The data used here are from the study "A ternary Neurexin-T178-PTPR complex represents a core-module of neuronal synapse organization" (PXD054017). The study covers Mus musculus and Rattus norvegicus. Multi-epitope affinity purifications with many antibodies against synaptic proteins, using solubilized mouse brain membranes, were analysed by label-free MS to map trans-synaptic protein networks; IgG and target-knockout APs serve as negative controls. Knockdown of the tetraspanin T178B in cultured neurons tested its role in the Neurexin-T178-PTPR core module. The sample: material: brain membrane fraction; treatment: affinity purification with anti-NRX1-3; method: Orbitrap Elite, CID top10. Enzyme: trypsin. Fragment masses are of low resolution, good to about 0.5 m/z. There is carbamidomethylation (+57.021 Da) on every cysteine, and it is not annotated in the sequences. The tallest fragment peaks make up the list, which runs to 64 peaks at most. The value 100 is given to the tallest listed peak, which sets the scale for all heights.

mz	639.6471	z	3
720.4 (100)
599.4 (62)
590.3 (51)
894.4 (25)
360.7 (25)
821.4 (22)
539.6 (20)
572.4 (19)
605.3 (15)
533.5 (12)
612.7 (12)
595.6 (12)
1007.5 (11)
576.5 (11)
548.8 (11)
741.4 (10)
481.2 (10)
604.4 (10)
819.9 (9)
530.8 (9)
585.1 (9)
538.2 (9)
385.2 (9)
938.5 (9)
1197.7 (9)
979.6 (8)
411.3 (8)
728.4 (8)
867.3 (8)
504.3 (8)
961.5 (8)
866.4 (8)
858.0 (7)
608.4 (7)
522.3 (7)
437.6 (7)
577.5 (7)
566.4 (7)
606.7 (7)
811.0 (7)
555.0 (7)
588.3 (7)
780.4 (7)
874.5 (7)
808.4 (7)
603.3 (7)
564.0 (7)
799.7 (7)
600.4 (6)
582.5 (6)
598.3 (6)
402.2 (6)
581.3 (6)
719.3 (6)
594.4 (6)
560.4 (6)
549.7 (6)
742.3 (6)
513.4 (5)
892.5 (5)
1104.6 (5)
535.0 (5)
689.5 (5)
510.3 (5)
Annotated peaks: 522.3: y4, 720.4: y6 +PT, 360.7: y6^2, 821.4: y7 +T, 892.5: y8 +A, 979.6: y9 +S, 581.3: b5, 780.4: b7 +QA, 938.5: b9 +SA, 513.4: b10^2 +S, 548.8: b11^2 +A, 1197.7: b12 +T, 599.4: b12^2, 819.9: b16^2, 874.5: y8-H2O, 481.2: y9-H2O^2, 1007.5: b10-H2O, 590.3: b12-H2O^2
ID: LAVCHQASASATPTSRPY
Estimated probability: 99%
Modifications: only the fixed ones | Mass error: -0.8 ppm | Cleavages seen: 8 of 17 | Protein match: Mitochondrial glutamate carrier 2 (Slc25a18, Q9DB41) | Position in protein: 141-158 | Residues the ladder does not order: L1-H5, Q6-A7, S8-A9, P13-T14, S15-R16, P17-Y18